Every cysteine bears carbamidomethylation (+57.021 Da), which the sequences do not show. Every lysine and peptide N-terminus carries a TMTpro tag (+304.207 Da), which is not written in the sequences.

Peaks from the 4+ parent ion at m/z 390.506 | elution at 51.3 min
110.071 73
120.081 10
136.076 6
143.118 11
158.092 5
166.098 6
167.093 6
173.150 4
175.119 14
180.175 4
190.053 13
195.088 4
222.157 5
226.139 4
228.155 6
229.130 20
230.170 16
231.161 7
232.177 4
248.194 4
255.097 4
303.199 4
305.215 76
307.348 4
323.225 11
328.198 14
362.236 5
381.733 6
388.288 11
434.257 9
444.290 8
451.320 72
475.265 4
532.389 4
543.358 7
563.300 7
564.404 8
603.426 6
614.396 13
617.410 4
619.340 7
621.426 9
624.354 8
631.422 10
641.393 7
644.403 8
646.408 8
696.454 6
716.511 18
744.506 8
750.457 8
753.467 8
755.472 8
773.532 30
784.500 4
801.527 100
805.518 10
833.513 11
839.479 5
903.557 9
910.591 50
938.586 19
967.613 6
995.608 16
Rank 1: RVALGHGLK
Conf.: 0.99
Monoisotopic mass: 1557.9964 Da | Matched intensity: 63% | Cleavages seen: 7 of 8 | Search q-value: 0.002 | Protein match: FACT complex subunit SSRP1 (Ssrp1, Q08943) | Protein positions: 55-63 | Organism: Mus musculus | Precursor neutral mass: 1557.995 Da | Stretches of unproven order: V2-A3
Fragment matches: H immonium = 110.071, internal GH-CO = 167.093, internal GH = 195.088, b1++ = 231.161, tag ion = 305.215, y1 = 451.320, a2 = 532.389, b2-NH3 = 543.358, y2 = 564.404, a3 = 603.426, b3-NH3 = 614.396, y3 = 621.426, b3 = 631.422, a4 = 716.511, b4 = 744.506, a5 = 773.532, b5-NH3 = 784.500, b5 = 801.527, a6 = 910.591, b6 = 938.586, a7 = 967.613, b7 = 995.608

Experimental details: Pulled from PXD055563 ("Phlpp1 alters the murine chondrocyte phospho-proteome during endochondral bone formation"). Sample origin: Mus musculus. Sample conditions: material: chondrocytes; extract: total protein (unenriched); fraction: 06. The digesting enzyme was trypsin. The data come from Orbitrap Fusion Lumos.